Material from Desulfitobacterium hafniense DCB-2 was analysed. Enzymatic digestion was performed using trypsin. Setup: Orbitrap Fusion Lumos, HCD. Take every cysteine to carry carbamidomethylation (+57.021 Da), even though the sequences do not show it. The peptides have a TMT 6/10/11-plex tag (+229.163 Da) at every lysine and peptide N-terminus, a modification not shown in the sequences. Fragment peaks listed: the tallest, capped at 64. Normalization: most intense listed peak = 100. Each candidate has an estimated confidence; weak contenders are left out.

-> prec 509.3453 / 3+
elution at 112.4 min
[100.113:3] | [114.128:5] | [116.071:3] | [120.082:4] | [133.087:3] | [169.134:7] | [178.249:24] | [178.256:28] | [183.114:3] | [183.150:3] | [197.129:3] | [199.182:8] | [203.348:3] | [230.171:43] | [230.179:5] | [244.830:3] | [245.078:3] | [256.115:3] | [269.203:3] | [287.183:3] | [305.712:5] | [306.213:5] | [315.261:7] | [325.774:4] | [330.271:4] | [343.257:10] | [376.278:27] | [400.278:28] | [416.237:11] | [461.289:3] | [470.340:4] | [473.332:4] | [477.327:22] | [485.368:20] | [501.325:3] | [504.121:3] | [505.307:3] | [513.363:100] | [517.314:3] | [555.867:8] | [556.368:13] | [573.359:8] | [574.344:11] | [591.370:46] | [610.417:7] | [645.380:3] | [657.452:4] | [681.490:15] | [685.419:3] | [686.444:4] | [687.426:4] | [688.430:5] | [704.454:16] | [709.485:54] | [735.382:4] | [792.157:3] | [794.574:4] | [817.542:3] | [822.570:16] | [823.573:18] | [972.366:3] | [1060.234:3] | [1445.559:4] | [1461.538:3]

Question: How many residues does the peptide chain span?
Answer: Peptide length = 10 residues.

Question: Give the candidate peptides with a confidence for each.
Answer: LGIPVLLNTK, high

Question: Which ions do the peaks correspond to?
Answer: 169.13 [int(PV-CO)]; 197.13 [int(PV)]; 230.17 [tag ion]; 287.18 [y3-H2O²⁺]; 315.26 [a1]; 343.26 [b1]; 376.28 [y1]; 400.28 [b2]; 477.33 [y2]; 485.37 [a3]; 513.36 [b3]; 573.36 [y3-H2O]; 574.34 [y3-NH3]; 591.37 [y3]; 610.42 [b4]; 681.49 [a5]; 686.44 [y4-H2O]; 687.43 [y4-NH3]; 704.45 [y4]; 709.49 [b5]; 794.57 [a6]; 817.54 [y5]; 822.57 [b6]

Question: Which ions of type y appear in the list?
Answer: y1, y2, y3, y4 and y5.

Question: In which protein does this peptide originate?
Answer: Urocanate reductase (Dhaf_4309, B8FUP4), residues 185 to 194.

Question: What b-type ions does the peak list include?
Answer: b1, b2, b3, b4, b5 and b6.

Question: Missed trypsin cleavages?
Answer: There are none.